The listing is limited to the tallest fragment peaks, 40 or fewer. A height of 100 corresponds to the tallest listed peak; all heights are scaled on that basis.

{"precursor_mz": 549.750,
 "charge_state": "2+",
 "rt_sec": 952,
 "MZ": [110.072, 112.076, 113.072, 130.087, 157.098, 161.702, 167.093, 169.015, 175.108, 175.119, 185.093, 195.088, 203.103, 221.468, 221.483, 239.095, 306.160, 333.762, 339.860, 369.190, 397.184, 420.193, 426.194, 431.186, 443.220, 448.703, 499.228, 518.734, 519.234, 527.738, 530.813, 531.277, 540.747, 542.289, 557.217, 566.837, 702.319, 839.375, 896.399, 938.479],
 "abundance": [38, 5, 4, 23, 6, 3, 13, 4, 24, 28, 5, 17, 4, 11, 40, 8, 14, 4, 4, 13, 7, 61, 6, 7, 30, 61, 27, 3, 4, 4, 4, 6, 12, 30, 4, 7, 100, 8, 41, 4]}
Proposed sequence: TTGHC[+57.0215]VHMR
Match confidence: 99%
Molecular formula: C43H71N17O13S2; Monoisotopic mass: 1097.4859 Da; Bonds covered: 8 of 8; Measured neutral mass: 1097.485 Da; Order not shown by the fragments: none
Fragment matches: y5 = 702.319; y7^2+ = 448.703; y6^2+ = 420.193; y7 = 896.399; imm. H = 110.072; y3 = 443.220; y4 = 542.289; y1 = 175.119; y8^2+ = 499.228; a2 = 175.108; int GH = 195.088; y2 = 306.160; int GH-CO = 167.093; a4 = 369.190; parent-H2O^2+ = 540.747; y6 = 839.375; b4 = 397.184; y3-NH3 = 426.194; b2-H2O = 185.093; b5 = 557.217; b2 = 203.103

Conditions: Organism of origin: Homo sapiens. Experimental condition: material: kidney tissue; method: LC-MS/MS, Q Exactive HF. Ion dissociation was performed by HCD.